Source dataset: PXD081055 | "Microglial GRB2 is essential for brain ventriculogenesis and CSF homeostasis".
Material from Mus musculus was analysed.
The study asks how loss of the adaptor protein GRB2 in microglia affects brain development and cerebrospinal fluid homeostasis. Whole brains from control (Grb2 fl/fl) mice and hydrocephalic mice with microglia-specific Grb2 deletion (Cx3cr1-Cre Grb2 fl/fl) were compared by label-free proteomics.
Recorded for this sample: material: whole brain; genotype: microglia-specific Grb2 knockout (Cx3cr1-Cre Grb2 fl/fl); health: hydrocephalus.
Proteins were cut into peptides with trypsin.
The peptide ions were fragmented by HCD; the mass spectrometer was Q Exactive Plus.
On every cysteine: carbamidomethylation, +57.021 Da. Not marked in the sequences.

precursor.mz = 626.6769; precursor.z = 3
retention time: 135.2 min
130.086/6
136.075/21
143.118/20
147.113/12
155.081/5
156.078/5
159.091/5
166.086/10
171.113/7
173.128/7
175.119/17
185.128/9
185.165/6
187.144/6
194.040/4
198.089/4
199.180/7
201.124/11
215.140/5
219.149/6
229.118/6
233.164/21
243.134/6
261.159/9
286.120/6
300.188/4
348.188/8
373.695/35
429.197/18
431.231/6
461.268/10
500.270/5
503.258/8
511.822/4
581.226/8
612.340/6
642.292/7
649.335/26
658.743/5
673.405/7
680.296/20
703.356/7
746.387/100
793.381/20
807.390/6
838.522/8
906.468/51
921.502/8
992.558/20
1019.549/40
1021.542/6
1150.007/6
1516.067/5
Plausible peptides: {"VGEGEHAILLLPGMLGSGK": "very high, 99%"}
Modified residues: none | Chemical formula: C83H140N22O25S | Share of listed intensity explained: 57% | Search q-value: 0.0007 | Protein: Serine hydrolase BPHL (Bphl, Q8R164) | Stretches of unproven order: V1-A7, G13-M14, G16-G18
Assignments:
130.086,y1-NH3
143.118,int. LG-CO
147.113,y1
155.081,int. PG
166.086,y4-NH3^2
171.113,int. LG
185.128,int. AI
286.120,int. PGM
348.188,y4
373.695,y8^2
461.268,y5
649.335,y7
680.296,b7
746.387,y8
793.381,b8
906.468,b9
1019.549,b10